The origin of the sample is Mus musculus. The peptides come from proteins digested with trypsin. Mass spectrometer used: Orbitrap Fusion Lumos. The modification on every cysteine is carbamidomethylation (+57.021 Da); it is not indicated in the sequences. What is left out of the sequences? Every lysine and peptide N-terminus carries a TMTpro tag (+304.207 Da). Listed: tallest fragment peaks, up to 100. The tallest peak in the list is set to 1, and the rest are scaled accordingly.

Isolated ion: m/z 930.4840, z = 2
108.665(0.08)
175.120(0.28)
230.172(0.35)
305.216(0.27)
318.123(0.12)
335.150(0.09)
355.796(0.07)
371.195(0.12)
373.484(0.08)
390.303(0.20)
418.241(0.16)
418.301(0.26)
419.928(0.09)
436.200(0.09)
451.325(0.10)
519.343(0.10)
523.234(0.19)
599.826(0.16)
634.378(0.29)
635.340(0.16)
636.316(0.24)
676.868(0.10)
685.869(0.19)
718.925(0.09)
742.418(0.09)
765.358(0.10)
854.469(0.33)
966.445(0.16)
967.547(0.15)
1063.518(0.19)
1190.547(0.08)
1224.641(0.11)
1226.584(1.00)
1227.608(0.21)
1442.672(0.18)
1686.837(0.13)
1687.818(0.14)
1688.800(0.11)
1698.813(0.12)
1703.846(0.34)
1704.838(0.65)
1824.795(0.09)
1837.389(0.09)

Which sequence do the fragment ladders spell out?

The precursor sits at m/z 930.4840 with charge 2+, so the neutral mass is 1858.953 Da.

y series read C-terminus first; origin at water plus a proton (19.018):
y1 175.120: +156.102 = R
y2 335.150: +160.030 = C(+57.02)
y3 436.200: +101.050 = T
y4 523.234: +87.034 = S
y5 636.316: +113.082 = L/I
y6 765.358: +129.042 = E
y ion 1063.518: +298.160 = residues left unassigned
y ion 1226.584: +163.066 = Y
y ion 1442.672: +216.088 = a gap that may be D + T, or E + S (this step gives no order)
Interval from the last y ion to the full peptide (MH+): 417.29 = L/I with the terminal +304.21

b ladder (N-terminus first), start = proton (1.007):
b1 418.301: +417.294 = L/I with the terminal +304.21
b2 519.343: +101.042 = T
b3 634.378: +115.035 = D
b5 854.469: +220.091 = a gap that may be G + Y (this step gives no order)
b6 967.547: +113.078 = L/I
b8 1224.641: +257.094 = a gap that may be C(+57.02) + P, or E + Q (this step gives no order)

Between the cleavages of b 854.469 and y 1063.518, by the precursor mass: 57.02 = G
Between the cleavages of b 967.547 and y 765.358, by the precursor mass: 128.06 = Q

LTDYGLQEISTCR is the matched peptide, and its calculated mass is 1858.942 Da. Telling L from I takes more than these masses.

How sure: confident
Peak annotations:
175.120 y1
305.216 whole tag
318.123 y2-NH3
335.150 y2
371.195 internal LQE
390.303 a1
418.301 b1
436.200 y3
519.343 b2
523.234 y4
634.378 b3
636.316 y5
765.358 y6
854.469 b5
967.547 b6
1063.518 y9
1224.641 b8
1226.584 y10
1442.672 y12